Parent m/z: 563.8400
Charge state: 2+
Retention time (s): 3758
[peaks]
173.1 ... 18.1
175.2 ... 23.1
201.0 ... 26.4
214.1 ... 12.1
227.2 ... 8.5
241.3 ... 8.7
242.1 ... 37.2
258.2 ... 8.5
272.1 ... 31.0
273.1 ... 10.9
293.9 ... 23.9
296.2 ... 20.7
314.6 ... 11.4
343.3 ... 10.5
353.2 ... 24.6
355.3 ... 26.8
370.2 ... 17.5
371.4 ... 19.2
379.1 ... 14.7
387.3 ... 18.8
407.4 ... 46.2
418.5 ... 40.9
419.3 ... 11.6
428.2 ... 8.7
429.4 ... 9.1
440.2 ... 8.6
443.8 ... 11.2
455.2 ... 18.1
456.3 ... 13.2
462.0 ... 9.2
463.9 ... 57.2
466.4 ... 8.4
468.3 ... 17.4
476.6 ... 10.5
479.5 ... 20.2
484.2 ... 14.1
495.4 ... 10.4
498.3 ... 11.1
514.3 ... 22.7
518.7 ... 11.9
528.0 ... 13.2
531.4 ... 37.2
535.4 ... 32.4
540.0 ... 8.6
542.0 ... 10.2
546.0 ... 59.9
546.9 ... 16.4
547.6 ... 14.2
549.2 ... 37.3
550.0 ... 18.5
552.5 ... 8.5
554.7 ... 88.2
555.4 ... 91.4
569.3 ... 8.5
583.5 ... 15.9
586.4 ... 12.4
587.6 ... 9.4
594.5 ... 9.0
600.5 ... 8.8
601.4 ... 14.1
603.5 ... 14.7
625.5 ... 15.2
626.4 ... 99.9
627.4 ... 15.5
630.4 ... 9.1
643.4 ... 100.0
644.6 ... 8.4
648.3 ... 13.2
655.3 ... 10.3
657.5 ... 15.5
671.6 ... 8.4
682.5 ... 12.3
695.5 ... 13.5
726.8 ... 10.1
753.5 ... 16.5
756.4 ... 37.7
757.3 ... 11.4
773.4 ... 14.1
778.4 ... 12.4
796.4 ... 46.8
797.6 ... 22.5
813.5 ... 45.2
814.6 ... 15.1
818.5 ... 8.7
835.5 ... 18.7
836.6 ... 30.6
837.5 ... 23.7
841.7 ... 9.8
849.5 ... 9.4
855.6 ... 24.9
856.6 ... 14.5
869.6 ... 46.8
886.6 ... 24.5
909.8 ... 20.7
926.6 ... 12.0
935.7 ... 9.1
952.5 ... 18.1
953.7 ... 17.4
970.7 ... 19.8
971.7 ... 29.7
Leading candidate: SLLGLGASRPR
Confidence: confident
Next best: n/a
Chemical formula: C48H87N17O14; Intensity explained: 31%; Measured neutral mass: 1125.665 Da
Annotated peaks:
175.2  y(1)
272.1  y(2)
428.2  y(3)
586.4  y(5)
643.4  y(6)
756.4  y(7)
813.5  y(8)
407.4  y(8)^2+
926.6  y(9)
463.9  y(9)^2+
201.0  b(2)
855.6  b(9)
952.5  b(10)
498.3  y(4)-NH3
569.3  y(5)-NH3
296.2  b(3)-H2O
353.2  b(4)-H2O
173.1  a(2)
554.7  precursor-H2O^2+
644.6  y(6) M+1
757.3  y(7) M+1
814.6  y(8) M+1
856.6  b(9) M+1

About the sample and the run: The sample under study is from Canis lupus familiaris. The sample: strain: MDCK; material: extracellular vesicles from conditioned medium; medium: MEM with 5% exosome-depleted FBS; extract: ultracentrifugation pellet, tryptic digest. Peptides were generated by digestion with trypsin. Instrument for these spectra: LTQ Orbitrap Elite. Fragment tolerance: 0.5 m/z.